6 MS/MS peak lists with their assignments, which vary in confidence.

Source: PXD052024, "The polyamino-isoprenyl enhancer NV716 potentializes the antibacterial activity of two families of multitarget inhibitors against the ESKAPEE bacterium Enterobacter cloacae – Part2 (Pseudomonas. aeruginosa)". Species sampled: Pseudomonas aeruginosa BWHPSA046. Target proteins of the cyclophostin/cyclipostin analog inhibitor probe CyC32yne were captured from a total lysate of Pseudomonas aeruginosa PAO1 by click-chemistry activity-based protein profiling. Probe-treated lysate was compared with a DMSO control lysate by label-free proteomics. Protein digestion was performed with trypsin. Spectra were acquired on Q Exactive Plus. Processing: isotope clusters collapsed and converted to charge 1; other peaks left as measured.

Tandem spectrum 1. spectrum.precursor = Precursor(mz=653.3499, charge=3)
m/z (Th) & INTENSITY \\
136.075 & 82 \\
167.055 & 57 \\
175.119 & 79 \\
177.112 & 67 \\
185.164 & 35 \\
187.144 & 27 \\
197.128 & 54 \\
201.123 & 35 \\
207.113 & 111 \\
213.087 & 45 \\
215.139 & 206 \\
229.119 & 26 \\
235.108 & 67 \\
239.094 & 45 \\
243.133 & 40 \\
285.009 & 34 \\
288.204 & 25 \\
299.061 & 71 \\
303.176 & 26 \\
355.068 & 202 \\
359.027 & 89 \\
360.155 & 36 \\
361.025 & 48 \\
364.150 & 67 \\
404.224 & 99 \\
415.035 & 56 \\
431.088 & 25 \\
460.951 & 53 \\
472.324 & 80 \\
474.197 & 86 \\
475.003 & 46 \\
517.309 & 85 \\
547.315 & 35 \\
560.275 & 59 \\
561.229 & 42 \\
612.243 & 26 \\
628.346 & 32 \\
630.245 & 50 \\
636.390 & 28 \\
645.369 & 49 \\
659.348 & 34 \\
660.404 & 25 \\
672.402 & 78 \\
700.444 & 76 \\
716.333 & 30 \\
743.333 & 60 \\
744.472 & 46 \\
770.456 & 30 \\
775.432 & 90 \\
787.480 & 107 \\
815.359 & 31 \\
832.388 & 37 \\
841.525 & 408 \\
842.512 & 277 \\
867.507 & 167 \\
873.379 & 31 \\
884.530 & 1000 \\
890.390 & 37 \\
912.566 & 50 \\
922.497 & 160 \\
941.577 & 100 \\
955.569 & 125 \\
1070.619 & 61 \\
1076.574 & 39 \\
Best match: ELPDFNSSLAPSGK(+43.01)ALIR
How sure: highly likely
Assignments: 175.12 -> y1, 288.20 -> y2, 472.32 -> y4, 700.44 -> y6, 787.48 -> y7, 884.53 -> y8, 955.57 -> y9, 243.13 -> b2, 716.33 -> b6, 890.39 -> b8, 770.46 -> y7-NH3, 867.51 -> y8-NH3, 215.14 -> a2, 360.16 -> int. PDF, 474.20 -> int. PDFN, 561.23 -> int. PDFNS

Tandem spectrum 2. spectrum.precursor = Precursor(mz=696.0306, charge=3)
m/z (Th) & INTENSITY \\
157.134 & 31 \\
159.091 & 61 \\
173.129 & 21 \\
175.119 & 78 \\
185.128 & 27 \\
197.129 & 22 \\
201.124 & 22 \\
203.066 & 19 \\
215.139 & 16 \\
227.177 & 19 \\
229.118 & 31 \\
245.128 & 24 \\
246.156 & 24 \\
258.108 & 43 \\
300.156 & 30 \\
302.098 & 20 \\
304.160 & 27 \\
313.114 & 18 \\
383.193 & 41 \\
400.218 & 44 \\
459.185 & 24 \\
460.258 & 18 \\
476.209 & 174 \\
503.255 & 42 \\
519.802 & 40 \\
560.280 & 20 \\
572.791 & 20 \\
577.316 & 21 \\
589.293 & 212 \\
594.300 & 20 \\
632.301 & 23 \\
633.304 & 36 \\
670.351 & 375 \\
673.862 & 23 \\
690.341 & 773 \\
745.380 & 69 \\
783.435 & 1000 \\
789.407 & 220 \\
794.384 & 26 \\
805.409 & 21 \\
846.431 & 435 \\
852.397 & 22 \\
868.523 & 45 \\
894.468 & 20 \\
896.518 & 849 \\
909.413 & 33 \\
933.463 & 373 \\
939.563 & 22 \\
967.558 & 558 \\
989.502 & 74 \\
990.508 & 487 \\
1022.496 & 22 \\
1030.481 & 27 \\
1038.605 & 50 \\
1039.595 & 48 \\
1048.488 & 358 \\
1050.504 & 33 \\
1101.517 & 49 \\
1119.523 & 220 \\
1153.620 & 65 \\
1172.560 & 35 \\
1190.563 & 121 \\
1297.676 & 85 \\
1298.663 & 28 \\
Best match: RPVTTDLLAADSGVTLD(+57.02)ER
How sure: more likely than not
Other possibilities: RPVTTDLLAADSGVTLDE(+57.02)R, less likely
Assignments, assuming the first: 175.12 -> y1, 304.16 -> y2, 476.21 -> y3, 589.29 -> y4, 690.34 -> y5, 789.41 -> y6, 846.43 -> y7, 933.46 -> y8, 1048.49 -> y9, 1119.52 -> y10, 1190.56 -> y11, 670.35 -> b6, 783.44 -> b7, 896.52 -> b8, 967.56 -> b9, 519.80 -> b10²⁺, 1153.62 -> b11, 577.32 -> b11²⁺, 1297.68 -> b13, 459.19 -> y3-NH3, 1030.48 -> y9-H2O, 1101.52 -> y10-H2O, 1172.56 -> y11-H2O, 868.52 -> a8, 939.56 -> a9, 157.13 -> int. LA-CO, 173.13 -> int. VT-CO, 185.13 -> int. LA, 197.13 -> int. PV, 201.12 -> int. VT, 203.07 -> int. DS, 215.14 -> int. TL, 227.18 -> int. LL, 229.12 -> int. DL, 258.11 -> int. AAD, 302.10 -> int. D(+57.02)E

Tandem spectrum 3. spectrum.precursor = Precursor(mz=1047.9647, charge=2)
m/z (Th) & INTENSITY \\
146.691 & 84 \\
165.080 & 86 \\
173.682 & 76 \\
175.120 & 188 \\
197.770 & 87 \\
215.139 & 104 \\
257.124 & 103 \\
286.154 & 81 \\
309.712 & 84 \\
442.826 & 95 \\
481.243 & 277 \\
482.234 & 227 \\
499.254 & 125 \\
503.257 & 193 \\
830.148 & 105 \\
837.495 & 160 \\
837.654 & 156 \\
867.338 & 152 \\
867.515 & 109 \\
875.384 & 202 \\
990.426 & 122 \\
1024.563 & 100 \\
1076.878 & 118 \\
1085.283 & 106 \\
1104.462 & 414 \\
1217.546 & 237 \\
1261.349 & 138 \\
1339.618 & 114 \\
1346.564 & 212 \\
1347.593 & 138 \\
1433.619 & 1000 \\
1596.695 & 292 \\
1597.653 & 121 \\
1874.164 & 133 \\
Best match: EIANAYSELNDAE(+57.02)DQAER
How sure: less likely
Other possibilities: EIANAYSELNDAED(+57.02)QAER, less likely
Assignments, assuming the first: 175.12 -> y1, 503.26 -> y4, 875.38 -> y7, 990.43 -> y8, 1104.46 -> y9, 1217.55 -> y10, 1346.56 -> y11, 1433.62 -> y12, 1596.70 -> y13, 499.25 -> b5, 286.15 -> y2-H2O, 481.24 -> b5-H2O, 482.23 -> b5-NH3, 215.14 -> a2, 257.12 -> int. ANA

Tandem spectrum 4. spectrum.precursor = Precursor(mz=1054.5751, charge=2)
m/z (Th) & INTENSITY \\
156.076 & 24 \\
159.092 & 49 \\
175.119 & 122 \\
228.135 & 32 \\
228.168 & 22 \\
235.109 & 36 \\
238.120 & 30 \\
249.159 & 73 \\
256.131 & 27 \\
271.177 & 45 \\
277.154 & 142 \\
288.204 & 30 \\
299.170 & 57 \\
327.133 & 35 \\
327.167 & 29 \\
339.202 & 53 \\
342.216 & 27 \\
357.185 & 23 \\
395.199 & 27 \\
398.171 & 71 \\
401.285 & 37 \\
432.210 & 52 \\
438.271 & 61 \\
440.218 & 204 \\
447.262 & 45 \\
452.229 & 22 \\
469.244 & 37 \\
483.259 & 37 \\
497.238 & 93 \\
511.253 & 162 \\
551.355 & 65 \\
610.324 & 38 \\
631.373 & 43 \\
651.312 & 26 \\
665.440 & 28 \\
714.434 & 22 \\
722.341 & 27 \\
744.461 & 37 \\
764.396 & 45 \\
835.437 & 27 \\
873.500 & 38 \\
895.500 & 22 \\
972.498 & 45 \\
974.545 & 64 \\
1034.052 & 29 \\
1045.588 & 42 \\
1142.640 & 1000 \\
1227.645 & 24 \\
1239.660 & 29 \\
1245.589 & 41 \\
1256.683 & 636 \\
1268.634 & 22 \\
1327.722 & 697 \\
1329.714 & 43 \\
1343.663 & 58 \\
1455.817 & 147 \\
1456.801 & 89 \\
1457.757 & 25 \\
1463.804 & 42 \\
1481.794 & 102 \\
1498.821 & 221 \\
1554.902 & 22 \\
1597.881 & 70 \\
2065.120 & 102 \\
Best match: IYYAVK(+43.01)ANPATEITELLR
How sure: highly likely
Assignments: 175.12 -> y1, 288.20 -> y2, 401.29 -> y3, 631.37 -> y5, 744.46 -> y6, 873.50 -> y7, 974.55 -> y8, 1045.59 -> y9, 1142.64 -> y10, 1256.68 -> y11, 1327.72 -> y12, 1498.82 -> y13, 1597.88 -> y14, 277.15 -> b2, 440.22 -> b3, 511.25 -> b4, 610.32 -> b5, 271.18 -> y2-NH3, 1239.66 -> y11-NH3, 1481.79 -> y13-NH3, 764.40 -> b6-NH3, 835.44 -> b7-NH3, 249.16 -> a2, 483.26 -> a4, 235.11 -> int. YA, 327.13 -> int. YY, 342.22 -> int. AVK(+43.01), 357.19 -> int. K(+43.01)AN, 398.17 -> int. YYA, 497.24 -> int. YYAV

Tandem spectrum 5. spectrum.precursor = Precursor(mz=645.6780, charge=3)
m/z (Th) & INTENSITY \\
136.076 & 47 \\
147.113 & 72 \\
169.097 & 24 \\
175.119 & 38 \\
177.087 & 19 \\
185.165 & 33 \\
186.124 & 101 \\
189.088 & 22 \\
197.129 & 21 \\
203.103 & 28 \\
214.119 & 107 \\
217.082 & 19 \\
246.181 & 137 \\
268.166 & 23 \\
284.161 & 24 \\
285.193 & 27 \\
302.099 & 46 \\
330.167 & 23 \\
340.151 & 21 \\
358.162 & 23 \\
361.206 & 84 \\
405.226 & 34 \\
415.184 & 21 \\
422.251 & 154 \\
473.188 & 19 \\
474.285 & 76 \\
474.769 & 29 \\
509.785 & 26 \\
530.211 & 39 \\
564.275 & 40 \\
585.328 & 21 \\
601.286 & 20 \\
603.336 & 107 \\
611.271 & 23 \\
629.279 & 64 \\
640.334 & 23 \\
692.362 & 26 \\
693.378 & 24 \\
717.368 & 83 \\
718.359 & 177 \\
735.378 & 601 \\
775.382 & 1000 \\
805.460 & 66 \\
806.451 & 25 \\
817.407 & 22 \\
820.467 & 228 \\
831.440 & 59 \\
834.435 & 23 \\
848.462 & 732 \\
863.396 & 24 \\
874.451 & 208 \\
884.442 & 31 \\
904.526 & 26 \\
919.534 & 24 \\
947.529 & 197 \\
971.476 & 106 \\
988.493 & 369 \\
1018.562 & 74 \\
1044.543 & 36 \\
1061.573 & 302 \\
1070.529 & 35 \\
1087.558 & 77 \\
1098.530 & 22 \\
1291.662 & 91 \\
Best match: IK(+43.01)HPSEIVNVGDEIDVK
How sure: highly likely
Assignments: 147.11 -> y1, 246.18 -> y2, 361.21 -> y3, 603.34 -> y5, 718.36 -> y6, 775.38 -> y7, 874.45 -> y8, 988.49 -> y9, 1087.56 -> y10, 285.19 -> b2, 422.25 -> b3, 735.38 -> b6, 848.46 -> b7, 947.53 -> b8, 1061.57 -> b9, 585.33 -> y5-H2O, 971.48 -> y9-NH3, 1070.53 -> y10-NH3, 817.41 -> y15-NH3²⁺, 268.17 -> b2-NH3, 405.23 -> b3-NH3, 717.37 -> b6-H2O, 831.44 -> b7-NH3, 1044.54 -> b9-NH3, 820.47 -> a7, 919.53 -> a8, 186.12 -> int. VN-CO, 189.09 -> int. SE-CO, 214.12 -> int. VN, 217.08 -> int. SE, 302.10 -> int. GDE, 330.17 -> int. SEI, 340.15 -> int. DEI-H2O, 358.16 -> int. DEI, 415.18 -> int. GDEI, 473.19 -> int. DEID

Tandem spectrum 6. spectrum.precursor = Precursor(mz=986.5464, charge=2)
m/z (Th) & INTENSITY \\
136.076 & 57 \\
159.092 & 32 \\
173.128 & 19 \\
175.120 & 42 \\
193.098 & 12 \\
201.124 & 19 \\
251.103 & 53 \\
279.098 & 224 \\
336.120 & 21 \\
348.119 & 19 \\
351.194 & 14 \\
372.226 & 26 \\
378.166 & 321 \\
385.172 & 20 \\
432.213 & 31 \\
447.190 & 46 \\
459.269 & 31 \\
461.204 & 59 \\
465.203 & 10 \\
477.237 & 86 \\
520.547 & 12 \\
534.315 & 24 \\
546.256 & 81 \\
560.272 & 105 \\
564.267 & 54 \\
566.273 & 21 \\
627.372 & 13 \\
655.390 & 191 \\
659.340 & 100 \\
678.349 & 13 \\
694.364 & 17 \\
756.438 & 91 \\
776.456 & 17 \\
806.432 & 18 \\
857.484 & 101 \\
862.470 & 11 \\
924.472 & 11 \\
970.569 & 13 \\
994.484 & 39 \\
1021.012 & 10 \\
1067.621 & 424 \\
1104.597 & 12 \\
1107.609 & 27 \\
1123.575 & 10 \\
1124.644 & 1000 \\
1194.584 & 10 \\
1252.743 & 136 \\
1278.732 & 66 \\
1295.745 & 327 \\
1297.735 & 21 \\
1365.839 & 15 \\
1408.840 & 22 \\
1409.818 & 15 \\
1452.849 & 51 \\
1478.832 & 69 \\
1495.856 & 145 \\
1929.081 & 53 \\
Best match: DYVVSIK(+43.01)GPLTTPVGGGIR
How sure: highly likely
Assignments: 175.12 -> y1, 459.27 -> y5, 655.39 -> y7, 756.44 -> y8, 857.48 -> y9, 970.57 -> y10, 1067.62 -> y11, 534.32 -> y11²⁺, 1124.64 -> y12, 1295.75 -> y13, 1408.84 -> y14, 1495.86 -> y15, 279.10 -> b2, 378.17 -> b3, 477.24 -> b4, 564.27 -> b5, 1107.61 -> y12-NH3, 1478.83 -> y15-NH3, 546.26 -> b5-H2O, 659.34 -> b6-H2O, 251.10 -> a2, 173.13 -> int. SI-CO, 201.12 -> int. SI, 372.23 -> int. SIK(+43.01), 136.08 -> immonium Y